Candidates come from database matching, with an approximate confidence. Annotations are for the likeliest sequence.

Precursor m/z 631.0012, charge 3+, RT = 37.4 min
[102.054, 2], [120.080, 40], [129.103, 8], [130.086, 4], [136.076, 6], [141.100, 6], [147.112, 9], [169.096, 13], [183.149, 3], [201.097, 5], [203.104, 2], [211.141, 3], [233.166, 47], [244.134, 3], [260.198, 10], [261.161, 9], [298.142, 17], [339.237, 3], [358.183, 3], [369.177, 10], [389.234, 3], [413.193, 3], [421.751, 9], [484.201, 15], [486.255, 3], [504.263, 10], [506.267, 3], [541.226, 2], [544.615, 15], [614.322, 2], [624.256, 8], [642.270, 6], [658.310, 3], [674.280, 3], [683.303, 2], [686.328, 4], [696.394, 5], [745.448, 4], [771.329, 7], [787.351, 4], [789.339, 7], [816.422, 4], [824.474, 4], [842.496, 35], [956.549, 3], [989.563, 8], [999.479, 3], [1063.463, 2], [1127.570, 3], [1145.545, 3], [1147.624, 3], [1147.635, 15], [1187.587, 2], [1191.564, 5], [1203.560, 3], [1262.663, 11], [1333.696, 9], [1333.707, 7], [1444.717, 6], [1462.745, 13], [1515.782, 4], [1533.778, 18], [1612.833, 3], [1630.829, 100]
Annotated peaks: {"1630.829": "y15", "233.166": "a2", "120.080": "imm. F", "842.496": "y7", "1533.778": "y14", "298.142": "internal PAE", "1147.635": "y10", "484.201": "internal PAEAD", "169.096": "internal PA", "1462.745": "y13", "1262.663": "y11", "504.263": "y4", "369.177": "internal PAEA", "260.198": "y2", "147.112": "y1", "1333.696": "y12", "421.751": "y7(2+)", "261.161": "b2", "129.103": "y1-H2O", "989.563": "y8", "1444.717": "y13-H2O", "141.100": "internal PA-CO", "696.394": "internal PIKDEL", "745.448": "y6", "130.086": "y1-NH3", "1515.782": "y14-H2O", "486.255": "y4-H2O", "389.234": "y3", "1612.833": "y15-H2O", "339.237": "internal PIK", "541.226": "internal PAEADG", "102.054": "imm. E"}
Candidate: LFPAEADGTFPIKDELK, 0.99
Formula: C88H135N19O27
Monoisotopic mass: 1889.9775 Da
Precursor mass error: +2.3 ppm
Matched intensity: 77%
Bond coverage: 13 of 16
Protein match: Vitellogenin-1 (A0A1Z5LIL2)
Position in protein: 661-677
Species: Ornithodoros moubata
Observed mass: 1889.982 Da
Residues whose order the peaks leave open: L1-F2, G8-T9, I12-K13

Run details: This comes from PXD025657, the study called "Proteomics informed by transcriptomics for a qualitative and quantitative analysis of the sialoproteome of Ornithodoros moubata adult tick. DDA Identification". The sample was sourced from Ornithodoros moubata. Sample conditions: material: saliva; time: adult. Peptides were generated by digestion with trypsin. Note that the instrument was TripleTOF 6600.